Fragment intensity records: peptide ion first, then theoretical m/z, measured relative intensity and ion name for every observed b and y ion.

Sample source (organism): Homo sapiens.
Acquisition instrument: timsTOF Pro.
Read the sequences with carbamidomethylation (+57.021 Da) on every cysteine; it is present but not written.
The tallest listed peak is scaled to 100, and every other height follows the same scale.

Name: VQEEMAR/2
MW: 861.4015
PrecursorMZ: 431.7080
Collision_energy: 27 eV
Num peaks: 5
377.1966 100 y3
506.2391 86 y4
617.2599 66 b5
635.2817 57 y5
763.3403 75 y6

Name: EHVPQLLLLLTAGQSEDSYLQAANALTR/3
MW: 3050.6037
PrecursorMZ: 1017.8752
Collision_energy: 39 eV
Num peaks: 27
276.1666 64 y2
389.2507 22 y3
460.2878 40 y4
465.7740 64 b8++
522.3160 56 b9++
574.3307 42 y5
578.8581 47 b10++
591.2885 34 b5
629.3819 52 b11++
645.3679 100 y6
704.3726 44 b6
716.4050 47 y7
817.4567 28 b7
844.4636 27 y8
865.4778 52 b16++
930.5407 46 b8
948.4583 79 y18++
957.5476 69 y9
1005.0004 57 y19++
1043.6248 39 b9
1048.0389 55 b19++
1104.5809 41 b20++
1120.6110 19 y10
1156.7089 14 b10
1168.6102 48 b21++
1207.6429 18 y11
1322.6699 58 y12

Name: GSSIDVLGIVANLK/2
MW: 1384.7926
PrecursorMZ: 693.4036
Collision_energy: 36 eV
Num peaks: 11
374.2398 42 y3
445.2769 38 y4
460.2038 69 b5
544.3453 59 y5
657.4294 81 y6
672.3563 54 b7
714.4509 100 y7
827.5349 73 y8
926.6033 68 y9
1041.6302 43 y10
1154.7144 40 y11

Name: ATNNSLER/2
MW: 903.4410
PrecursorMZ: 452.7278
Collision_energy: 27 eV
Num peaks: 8
304.1616 13 y2
401.1779 35 b4
417.2456 25 y3
504.2776 100 y4
601.2940 35 b6
618.3206 33 y5
730.3366 32 b7
732.3635 61 y6

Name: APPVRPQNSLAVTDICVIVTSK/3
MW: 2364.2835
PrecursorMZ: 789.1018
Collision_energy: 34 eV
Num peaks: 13
430.7405 100 b8++
460.2677 89 y8++
530.7985 83 b10++
566.3171 71 b11++
568.3050 77 y10++
806.4440 40 y7
919.5281 44 y8
922.9930 72 y17++
1060.5898 8 b10
1099.1041 59 y20++
1131.6270 50 b11
1135.6028 37 y10
1230.6953 38 b12

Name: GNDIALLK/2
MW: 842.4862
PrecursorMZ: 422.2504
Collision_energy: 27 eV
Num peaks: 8
260.1969 31 y2
287.0986 37 b3
373.2809 41 y3
400.1827 22 b4
444.3181 100 y4
557.4021 40 y5
584.3038 52 b6
672.4291 64 y6

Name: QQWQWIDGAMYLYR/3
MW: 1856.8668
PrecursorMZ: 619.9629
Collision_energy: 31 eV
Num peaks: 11
443.2037 48 b3
451.2664 30 y3
571.2623 100 b4
614.3297 72 y4
745.3702 55 y5
757.3416 33 b5
816.4073 93 y6
870.4257 54 b6
873.4287 21 y7
985.4526 52 b7
988.4557 61 y8

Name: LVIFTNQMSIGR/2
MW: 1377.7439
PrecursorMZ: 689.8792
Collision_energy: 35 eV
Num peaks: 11
213.1598 68 b2
232.1404 100 y2
432.2565 88 y4
473.3122 52 b4
563.2970 54 y5
691.3556 50 y6
805.3985 94 y7
816.4614 91 b7
906.4462 89 y8
1053.5146 79 y9
1166.5986 41 y10

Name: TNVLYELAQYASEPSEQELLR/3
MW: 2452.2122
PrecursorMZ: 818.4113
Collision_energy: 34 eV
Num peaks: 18
216.0979 58 b2
315.1663 100 b3
486.2614 68 y8++
550.7828 86 y9++
591.3137 57 b5
629.8173 94 y11++
658.3882 52 y5
720.3563 83 b6
775.3783 98 y13++
833.4404 47 b7
874.4629 12 y7
904.4775 78 b8
971.5156 52 y8
1032.5360 96 b9
1100.5582 46 y9
1187.5902 34 y10
1195.5994 99 b10
1258.6273 49 y11